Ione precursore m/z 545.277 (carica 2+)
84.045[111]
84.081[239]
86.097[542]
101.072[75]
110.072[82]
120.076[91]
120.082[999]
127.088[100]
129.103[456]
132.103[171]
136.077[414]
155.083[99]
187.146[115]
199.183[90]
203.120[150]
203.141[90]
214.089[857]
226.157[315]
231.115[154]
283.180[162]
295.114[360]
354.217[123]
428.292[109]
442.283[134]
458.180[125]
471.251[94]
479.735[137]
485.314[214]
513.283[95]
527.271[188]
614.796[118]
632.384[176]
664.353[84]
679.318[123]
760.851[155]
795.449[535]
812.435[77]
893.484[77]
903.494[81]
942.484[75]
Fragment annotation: y1 +L (132.103) | y2 +A (203.141) | y4 +PK (428.292) | y5 +G (485.314) | y6 +F (632.384) | y7 +Y (795.449) | y8 +M(ox) (942.484) | b2 +FM(ox) (295.114) | b3 +Y (458.180) | b8^2+ (479.735) | b2-64 (231.115) | precursor-64^2+ (513.283) | int(GP-28) (127.088) | int(GP) (155.083) | int(PK) (226.157) | int(GPK) (283.180) | int(GPKA) (354.217) | imm K-17 (84.081) | imm L/I (86.097) | imm F (120.082) | imm Y (136.077)
ID: FM(ox)YFGPKAL, very strong
PTMs: oxidation on M2
Formula: C54H76N10O12S
Monoisotopic mass: 1088.5365 Da
Matched intensity: 62%
Cleavages seen: 7 of 8
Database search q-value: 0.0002
Species: Homo sapiens
Order taken from the database: P6-K7

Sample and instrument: The biological material was derived from Homo sapiens. The samples were not digested with a protease. Instrument: Orbitrap Fusion (fragmentation by HCD).